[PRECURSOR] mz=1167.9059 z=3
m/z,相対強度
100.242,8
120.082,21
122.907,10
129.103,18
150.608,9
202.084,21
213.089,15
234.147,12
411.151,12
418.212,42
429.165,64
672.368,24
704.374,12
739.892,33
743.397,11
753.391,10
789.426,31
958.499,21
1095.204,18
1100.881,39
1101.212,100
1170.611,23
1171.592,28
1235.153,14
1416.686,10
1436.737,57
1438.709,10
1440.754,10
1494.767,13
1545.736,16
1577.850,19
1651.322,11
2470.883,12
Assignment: SNPDTDPSGYQTLQMLDLAEKYYKAPGLEEK
Assignment confidence: 0.60
Competing matches: none
Peak identities: {"y1-18": 129.103, "b2": 202.084, "y6": 672.368, "y7": 743.397, "y29^3": 1100.881, "y29^3 isotope": 1101.212, "y20^2": 1170.611, "y25^2": 1436.737}

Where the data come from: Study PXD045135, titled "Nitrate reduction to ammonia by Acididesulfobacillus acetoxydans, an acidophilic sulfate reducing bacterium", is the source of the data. organism=Acididesulfobacillus acetoxydans. Sample details: strain: DSM 29876; material: cells; medium: anoxic basal medium with glycerol and yeast extract; time: mid-exponential phase; treatment: sulfate as electron acceptor (20 mM sulfate). The protein sample was treated with trypsin for digestion. MS/MS on Orbitrap Exploris 480, fragmentation by HCD.